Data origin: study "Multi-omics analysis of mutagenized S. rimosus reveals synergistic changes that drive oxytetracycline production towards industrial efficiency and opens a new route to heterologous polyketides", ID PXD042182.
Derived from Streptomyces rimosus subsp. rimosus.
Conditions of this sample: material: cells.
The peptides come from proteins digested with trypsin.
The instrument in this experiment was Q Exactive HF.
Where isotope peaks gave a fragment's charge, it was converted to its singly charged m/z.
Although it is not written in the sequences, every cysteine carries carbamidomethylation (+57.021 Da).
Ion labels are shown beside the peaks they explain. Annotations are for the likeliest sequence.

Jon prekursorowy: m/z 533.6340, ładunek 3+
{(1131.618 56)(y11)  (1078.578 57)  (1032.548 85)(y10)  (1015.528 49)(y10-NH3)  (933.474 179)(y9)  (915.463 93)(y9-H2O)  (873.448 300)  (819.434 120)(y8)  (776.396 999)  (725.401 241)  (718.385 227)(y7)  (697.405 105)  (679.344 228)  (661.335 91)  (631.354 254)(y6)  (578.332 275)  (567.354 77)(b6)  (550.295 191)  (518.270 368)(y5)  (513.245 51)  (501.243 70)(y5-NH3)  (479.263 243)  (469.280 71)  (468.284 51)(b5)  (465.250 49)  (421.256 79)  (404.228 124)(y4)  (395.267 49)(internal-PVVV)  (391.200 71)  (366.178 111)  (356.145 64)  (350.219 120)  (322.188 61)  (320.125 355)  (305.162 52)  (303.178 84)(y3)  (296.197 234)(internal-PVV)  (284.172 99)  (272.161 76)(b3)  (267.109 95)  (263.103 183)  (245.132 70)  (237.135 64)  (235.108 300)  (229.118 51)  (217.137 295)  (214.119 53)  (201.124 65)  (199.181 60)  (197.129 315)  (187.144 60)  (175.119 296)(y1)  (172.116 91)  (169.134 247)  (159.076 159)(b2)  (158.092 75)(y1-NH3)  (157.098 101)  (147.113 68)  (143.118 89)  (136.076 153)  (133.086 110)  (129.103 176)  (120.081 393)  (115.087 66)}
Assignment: TGLPVVVNTSLNTAGR
Posterior probability: 99%
Close rivals: none close
Mods: none
Molecular formula: C68H119N21O23
Monoisotopic mass: 1597.8788 Da
Share of listed intensity explained: 28%
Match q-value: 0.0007
Protein: Decarbamoylnovobiocin carbamoyltransferase (novN, A0ABY3YVV6)
Position in protein: 496-511
Organism: Streptomyces rimosus
Precursor neutral mass: 1597.880 Da